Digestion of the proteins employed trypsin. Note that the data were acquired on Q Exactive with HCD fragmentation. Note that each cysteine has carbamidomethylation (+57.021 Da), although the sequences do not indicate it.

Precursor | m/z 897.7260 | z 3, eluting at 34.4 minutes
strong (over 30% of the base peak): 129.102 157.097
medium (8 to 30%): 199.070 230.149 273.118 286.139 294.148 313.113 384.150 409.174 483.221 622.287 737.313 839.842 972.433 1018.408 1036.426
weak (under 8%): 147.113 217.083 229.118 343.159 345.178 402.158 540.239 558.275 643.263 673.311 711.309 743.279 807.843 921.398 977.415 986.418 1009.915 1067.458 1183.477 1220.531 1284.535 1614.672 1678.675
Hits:
  GVESGGAVENLPCHTFPSDDGGVDM(ox)K, 0.99
Formula: C111H171N31O43S2; Error: -1.0 ppm; Cleavages seen: 13 of 25; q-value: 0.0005; Measured neutral mass: 2690.156 Da; Residues whose order the peaks leave open: G1-V2, S4-A7, V8-L11, P12-C13, P17-D19, G21-V23
What each peak is:
ion	m/z
a2	129.102
y1	147.113
b2	157.097
internal ES-H2O	199.070
internal ES	217.083
internal VE	229.118
y2-CH4SO	230.149
internal SGGA	273.118
b3	286.139
y2	294.148
internal VEN	343.159
y3-CH4SO	345.178
y3	409.174
b7-H2O	540.239
y6	622.287
internal PCHTF	643.263
y7-CH4SO	673.311
y13++	711.309
y7	737.313
y15-CH4SO++	807.843
y15++	839.842
y10-H2O	1018.408
y10	1036.426
y19++	1067.458
y11	1183.477
y12	1284.535
y15-CH4SO	1614.672
y15	1678.675